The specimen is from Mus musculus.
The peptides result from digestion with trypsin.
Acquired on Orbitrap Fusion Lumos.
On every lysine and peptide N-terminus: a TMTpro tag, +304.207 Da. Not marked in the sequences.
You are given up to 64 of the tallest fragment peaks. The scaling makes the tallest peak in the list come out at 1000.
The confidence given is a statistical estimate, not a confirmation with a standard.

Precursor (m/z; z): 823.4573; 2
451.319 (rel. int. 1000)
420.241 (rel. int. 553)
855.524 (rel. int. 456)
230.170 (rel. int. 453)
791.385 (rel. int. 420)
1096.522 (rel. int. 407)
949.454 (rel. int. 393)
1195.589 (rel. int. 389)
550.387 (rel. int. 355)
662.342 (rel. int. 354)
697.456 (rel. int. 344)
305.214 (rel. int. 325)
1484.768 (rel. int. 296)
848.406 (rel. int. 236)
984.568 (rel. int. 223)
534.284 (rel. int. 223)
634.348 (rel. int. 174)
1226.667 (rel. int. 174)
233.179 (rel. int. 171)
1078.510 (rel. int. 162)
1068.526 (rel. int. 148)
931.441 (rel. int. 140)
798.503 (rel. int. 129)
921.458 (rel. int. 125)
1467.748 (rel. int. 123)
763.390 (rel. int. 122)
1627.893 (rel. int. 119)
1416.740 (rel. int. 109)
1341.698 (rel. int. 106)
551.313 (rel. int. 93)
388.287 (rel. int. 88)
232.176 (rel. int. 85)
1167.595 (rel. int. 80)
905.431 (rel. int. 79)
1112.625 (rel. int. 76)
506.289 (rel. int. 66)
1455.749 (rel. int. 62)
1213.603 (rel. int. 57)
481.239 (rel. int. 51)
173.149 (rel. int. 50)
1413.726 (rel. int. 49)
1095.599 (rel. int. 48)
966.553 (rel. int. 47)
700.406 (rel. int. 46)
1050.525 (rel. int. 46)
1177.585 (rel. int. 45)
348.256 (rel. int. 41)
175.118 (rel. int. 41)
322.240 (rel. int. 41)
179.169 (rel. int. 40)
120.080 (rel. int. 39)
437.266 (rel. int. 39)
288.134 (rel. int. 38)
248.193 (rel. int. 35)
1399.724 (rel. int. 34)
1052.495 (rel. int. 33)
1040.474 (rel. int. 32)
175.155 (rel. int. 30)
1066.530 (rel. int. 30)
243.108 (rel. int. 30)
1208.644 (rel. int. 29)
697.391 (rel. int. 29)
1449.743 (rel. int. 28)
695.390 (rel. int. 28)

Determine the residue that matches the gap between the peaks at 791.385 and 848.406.
The peaks are 57.021 apart, matching glycine (G) with residue mass 57.021.

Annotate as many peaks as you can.
120.080  imm. F
243.108  internal NQ
305.214  tag ion
420.241  b1
451.319  y1
506.289  a2
534.284  b2
550.387  y2
634.348  a3
662.342  b3
697.456  y3
763.390  a4
791.385  b4
798.503  y4
848.406  b5
855.524  y5
921.458  a6
931.441  b6-H2O
949.454  b6
966.553  y6-H2O
984.568  y6
1068.526  a7
1078.510  b7-H2O
1095.599  y7-NH3
1096.522  b7
1112.625  y7
1167.595  a8
1177.585  b8-H2O
1195.589  b8
1226.667  y8

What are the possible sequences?
DNQEGTFVK, probability 99%

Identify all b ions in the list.
b1, b2, b3, b4, b5, b6, b7 and b8.

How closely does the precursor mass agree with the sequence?
Against the calculated m/z of 823.4557, the error is +2.0 ppm.